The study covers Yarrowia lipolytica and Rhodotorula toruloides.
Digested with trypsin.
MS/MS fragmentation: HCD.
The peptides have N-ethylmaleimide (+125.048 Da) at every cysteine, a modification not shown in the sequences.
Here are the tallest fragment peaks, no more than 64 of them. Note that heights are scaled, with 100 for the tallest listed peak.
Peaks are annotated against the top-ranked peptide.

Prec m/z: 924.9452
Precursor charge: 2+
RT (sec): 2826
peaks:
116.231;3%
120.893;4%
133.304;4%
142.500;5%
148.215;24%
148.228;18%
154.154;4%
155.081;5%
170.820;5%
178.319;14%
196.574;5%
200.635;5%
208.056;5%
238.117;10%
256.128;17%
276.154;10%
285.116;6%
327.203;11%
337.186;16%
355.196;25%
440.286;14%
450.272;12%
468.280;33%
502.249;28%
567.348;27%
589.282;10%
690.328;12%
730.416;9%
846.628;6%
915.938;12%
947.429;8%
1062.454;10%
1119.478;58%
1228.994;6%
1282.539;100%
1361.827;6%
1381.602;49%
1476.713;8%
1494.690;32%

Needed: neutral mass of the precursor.
Result 1847.876 Da; calc: (m/z − 1.00728) × 2.

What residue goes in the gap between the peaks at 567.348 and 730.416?
They sit 163.068 apart, and that matches tyrosine (Y) (residue mass 163.063).

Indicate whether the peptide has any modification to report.
No modifications to list.

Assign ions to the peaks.
y(2) +EK 276.154
y(4) +PE 502.249
y(5) +S 589.282
y(6) +T 690.328
y(8) +QE 947.429
y(9) +D 1062.454
y(10) +G 1119.478
y(11) +Y 1282.539
y(12) +V 1381.602
y(13) +L 1494.690
b(2) +PG 155.081
b(3) +T 256.128
b(4) +V 355.196
b(5) +L 468.280
b(6) +V 567.348
b(7) +Y 730.416
b(3)-H2O 238.117
b(4)-H2O 337.186
b(5)-H2O 450.272
a(4) 327.203
a(5) 440.286
prec-H2O(2+) 915.938

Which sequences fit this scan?
PGTVLVYGDQETSPEEK [99%]

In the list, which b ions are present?
b2, b3, b4, b5, b6 and b7.

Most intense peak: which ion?
m/z 1282.539 is due to y(11), that is, the last 11 residues (YGDQETSPEEK), charge 1+.

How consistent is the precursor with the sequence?
Computed m/z 924.9467, giving -1.6 ppm error.